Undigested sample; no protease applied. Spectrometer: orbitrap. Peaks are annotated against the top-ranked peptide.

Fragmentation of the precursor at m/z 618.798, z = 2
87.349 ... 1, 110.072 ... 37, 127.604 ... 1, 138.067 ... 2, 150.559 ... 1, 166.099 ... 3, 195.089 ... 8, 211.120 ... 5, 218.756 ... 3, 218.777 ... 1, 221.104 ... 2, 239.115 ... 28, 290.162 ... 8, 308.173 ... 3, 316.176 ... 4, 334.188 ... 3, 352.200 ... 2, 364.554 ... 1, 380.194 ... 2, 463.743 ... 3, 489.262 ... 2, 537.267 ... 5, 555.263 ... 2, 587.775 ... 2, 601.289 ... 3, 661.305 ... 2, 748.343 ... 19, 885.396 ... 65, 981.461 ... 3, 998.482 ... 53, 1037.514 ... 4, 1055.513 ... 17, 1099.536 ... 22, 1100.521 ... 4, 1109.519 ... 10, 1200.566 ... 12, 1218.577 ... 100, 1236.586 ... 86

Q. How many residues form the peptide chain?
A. 10 amino acid residues.

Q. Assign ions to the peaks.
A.
y5	661.305
y6	748.343
y7	885.396
y8	998.482
y9	1099.536
b2	239.115
b3	352.200
b4	489.262
b8++	463.743
b9	1055.513
y8-NH3	981.461
b2-H2O	221.104
b3-H2O	334.188
b9-H2O	1037.514
a2	211.120
prec	1236.586
imm. H	110.072

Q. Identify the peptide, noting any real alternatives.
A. HTIHSGRHEY
Estimated confidence: high